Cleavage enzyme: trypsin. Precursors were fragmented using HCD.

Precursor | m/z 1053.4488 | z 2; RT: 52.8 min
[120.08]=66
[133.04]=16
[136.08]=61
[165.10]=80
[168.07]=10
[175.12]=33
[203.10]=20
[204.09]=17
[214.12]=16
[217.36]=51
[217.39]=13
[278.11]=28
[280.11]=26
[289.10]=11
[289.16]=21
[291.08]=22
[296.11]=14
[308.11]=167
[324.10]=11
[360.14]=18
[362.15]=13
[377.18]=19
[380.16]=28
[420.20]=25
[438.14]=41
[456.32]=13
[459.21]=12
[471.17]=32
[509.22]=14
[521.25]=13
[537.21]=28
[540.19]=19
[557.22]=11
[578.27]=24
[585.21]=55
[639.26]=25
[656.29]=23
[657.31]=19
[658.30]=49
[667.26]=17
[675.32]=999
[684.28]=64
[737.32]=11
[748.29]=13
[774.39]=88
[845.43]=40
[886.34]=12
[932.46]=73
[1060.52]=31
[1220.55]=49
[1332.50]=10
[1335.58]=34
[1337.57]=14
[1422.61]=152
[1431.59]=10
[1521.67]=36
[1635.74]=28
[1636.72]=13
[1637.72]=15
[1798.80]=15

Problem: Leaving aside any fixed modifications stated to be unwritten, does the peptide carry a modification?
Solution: The answer is yes: carbamidomethylation on C2 and carbamidomethylation on C8.

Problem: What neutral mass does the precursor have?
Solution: Applying (m/z − 1.00728) × 2 yields 2104.883 Da.

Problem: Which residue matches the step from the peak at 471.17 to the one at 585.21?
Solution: Difference 114.04, in line with asparagine (N) (residue mass 114.04).

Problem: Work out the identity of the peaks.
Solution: immonium F 120.08; immonium C(cam) 133.04; immonium Y 136.08; y1 175.12; internal-NV 214.12; internal-YN 278.11; a2 280.11; internal-C(+57.02)Q 289.10; y2 289.16; internal-C(+57.02)Y-CO 296.11; b2 308.11; internal-C(+57.02)Y 324.10; internal-YNV 377.18; y3 420.20; internal-C(+57.02)YN 438.14; b3 471.17; y4 521.25; internal-C(+57.02)YNV 537.21; a4 557.22; y5 578.27; b4 585.21; a5 656.29; y6-H2O 657.31; y6-NH3 658.30; b5-NH3 667.26; y6 675.32; b5 684.28; y7 774.39; y8 845.43; b7 886.34; y9 932.46; y10 1060.52; y11 1220.55; b11 1332.50; y12 1335.58; y13 1422.61; y14 1521.67; y15 1635.74; y16 1798.80

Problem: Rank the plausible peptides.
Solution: FC(+57.02)YNVSDC(+57.02)QSAVPGTMNR, probability 99%

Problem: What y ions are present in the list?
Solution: y1, y2, y3, y4, y5, y6, y7, y8, y9, y10, y11, y12, y13, y14, y15 and y16.

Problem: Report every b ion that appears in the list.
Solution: b2, b3, b4, b5, b7 and b11.

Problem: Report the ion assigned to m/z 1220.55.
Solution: m/z 1220.55: y11, the last 11 residues (CQSAVPGTMNR), charge 1+.